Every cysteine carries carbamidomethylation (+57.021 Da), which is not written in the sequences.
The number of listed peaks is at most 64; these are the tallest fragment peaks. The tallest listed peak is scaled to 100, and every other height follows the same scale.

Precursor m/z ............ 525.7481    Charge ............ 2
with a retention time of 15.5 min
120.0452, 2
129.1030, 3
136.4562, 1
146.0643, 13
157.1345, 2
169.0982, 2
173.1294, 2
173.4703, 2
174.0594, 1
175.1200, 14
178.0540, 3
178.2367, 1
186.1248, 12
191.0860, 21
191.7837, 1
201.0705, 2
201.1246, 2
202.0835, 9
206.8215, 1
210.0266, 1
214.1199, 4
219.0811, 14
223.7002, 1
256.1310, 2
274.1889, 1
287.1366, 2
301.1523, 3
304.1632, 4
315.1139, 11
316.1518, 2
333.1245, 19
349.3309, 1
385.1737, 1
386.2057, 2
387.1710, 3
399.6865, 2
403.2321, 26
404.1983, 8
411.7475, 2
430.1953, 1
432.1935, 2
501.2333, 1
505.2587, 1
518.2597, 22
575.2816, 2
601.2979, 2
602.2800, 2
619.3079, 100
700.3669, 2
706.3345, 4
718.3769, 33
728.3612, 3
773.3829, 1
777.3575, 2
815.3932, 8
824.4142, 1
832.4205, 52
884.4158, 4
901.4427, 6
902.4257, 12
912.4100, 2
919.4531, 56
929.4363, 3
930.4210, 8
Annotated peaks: {"175.1200": "y1", "304.1632": "y2", "403.2321": "y3", "518.2597": "y4", "619.3079": "y5", "718.3769": "y6", "832.4205": "y7", "919.4531": "y8", "219.0811": "b2", "333.1245": "b3", "432.1935": "b4", "287.1366": "y2-NH3", "386.2057": "y3-NH3", "501.2333": "y4-NH3", "601.2979": "y5-H2O", "602.2800": "y5-NH3", "301.1523": "y5-H2O++", "700.3669": "y6-H2O", "815.3932": "y7-NH3", "901.4427": "y8-H2O", "902.4257": "y8-NH3", "201.0705": "b2-H2O", "315.1139": "b3-H2O", "191.0860": "a2", "404.1983": "a4", "173.1294": "internal-VT-CO", "186.1248": "internal-NV-CO", "201.1246": "internal-VT", "202.0835": "internal-SN", "214.1199": "internal-NV", "316.1518": "internal-VTD", "430.1953": "internal-NVTD"}
Likeliest peptide: MSNVTDVER
Match probability: 99%
Mods: none | Elemental formula: C41H71N13O17S | Precursor mass error: +0.5 ppm | Explained intensity: 85% | Bonds covered: 8 of 8 | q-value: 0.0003 | Observed mass: 1049.482 Da | Order not fixed by the main ion series: none

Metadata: The sample was sourced from Candidatus Kuenenia stuttgartensis. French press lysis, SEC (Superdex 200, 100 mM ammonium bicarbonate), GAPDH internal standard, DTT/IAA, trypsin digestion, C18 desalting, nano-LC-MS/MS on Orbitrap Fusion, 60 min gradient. Recorded for this sample: run type: fraction series; strain: CSTR1; material: cell extract; extract: size exclusion fraction F3 (0.5 mL); fraction: F3. The proteins were cleaved with trypsin. The measurements used Orbitrap Fusion as the mass spectrometer and HCD for fragmentation.